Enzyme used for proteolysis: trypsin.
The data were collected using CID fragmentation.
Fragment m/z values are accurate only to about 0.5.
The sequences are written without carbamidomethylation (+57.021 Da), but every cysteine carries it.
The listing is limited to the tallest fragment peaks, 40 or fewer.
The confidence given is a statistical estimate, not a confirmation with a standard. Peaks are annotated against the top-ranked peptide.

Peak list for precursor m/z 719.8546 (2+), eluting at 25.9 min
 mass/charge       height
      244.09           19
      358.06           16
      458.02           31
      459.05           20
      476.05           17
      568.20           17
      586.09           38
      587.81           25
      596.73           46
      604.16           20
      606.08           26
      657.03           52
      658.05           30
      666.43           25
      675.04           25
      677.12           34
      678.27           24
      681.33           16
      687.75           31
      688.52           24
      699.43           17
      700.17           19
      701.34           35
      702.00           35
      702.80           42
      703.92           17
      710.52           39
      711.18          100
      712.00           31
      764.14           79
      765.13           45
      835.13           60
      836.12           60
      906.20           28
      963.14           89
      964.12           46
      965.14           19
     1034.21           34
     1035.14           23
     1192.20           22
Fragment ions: [(358.06, "y3"), (606.08, "y5"), (677.12, "y6"), (764.14, "y7"), (835.13, "y8"), (906.20, "y9"), (963.14, "y10"), (1034.21, "y11"), (476.05, "b5"), (604.16, "b7"), (675.04, "b8"), (458.02, "b5-H2O"), (586.09, "b7-H2O"), (244.09, "y2 or y4-H2O++"), (710.52, "prec-H2O++"), (765.13, "y7 isotope"), (964.12, "y10 isotope"), (1035.14, "y11 isotope")]
Proposed sequence: FIGSAGAASATM(+15.99)NPK (secure, 99%)
Molecular formula: C61H99N17O21S; Precursor error: +1.7 ppm; Bond coverage: 8 of 14; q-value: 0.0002; Measured neutral mass: 1437.695 Da; Residues whose order the peaks leave open: F1-S4, T11-M12, N13-K15